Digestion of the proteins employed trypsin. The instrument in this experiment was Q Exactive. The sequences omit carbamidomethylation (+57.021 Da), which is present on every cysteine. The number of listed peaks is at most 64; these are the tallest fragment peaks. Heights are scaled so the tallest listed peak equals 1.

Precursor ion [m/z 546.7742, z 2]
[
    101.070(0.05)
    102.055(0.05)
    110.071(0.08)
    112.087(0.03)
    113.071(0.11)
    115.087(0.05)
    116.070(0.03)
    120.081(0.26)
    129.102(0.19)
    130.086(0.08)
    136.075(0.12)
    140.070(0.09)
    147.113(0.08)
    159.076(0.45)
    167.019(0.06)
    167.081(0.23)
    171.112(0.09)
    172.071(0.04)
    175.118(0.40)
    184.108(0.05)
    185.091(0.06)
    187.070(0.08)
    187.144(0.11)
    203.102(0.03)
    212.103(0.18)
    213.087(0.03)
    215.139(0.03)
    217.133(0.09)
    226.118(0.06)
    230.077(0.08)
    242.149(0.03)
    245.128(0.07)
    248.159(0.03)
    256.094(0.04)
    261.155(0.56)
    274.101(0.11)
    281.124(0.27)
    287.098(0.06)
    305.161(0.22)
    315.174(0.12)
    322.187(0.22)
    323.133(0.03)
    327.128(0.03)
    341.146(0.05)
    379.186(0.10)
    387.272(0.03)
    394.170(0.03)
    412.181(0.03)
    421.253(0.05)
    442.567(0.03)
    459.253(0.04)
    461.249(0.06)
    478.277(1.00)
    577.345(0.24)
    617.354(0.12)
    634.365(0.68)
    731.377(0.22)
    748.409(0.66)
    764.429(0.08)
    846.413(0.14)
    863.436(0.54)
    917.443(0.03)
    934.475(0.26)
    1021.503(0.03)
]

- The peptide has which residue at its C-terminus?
  Arginine [R].

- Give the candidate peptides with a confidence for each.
  ASADNGVGVFR - 99%

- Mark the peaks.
  175.118 = y1 | 322.187 = y2 | 421.253 = y3 | 478.277 = y4 | 577.345 = y5 | 634.365 = y6 | 748.409 = y7 | 863.436 = y8 | 934.475 = y9 | 1021.503 = y10 | 159.076 = b2 | 305.161 = y2-NH3 | 461.249 = y4-NH3 | 731.377 = y7-NH3 | 846.413 = y8-NH3 | 917.443 = y9-NH3 | 212.103 = b3-H2O | 327.128 = b4-H2O | 172.071 = int(NG) | 187.070 = int(AD) | 230.077 = int(DN) | 256.094 = int(SAD-H2O) | 274.101 = int(SAD) | 287.098 = int(DNG) | 112.087 = Imm-R-NH3 | 120.081 = Imm-F

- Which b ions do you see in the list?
  b2.

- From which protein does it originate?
  Oxaloacetate decarboxylase alpha subunit (HMPREF9195_00923, A0AA87TF37, Treponema medium), residues 105 to 115.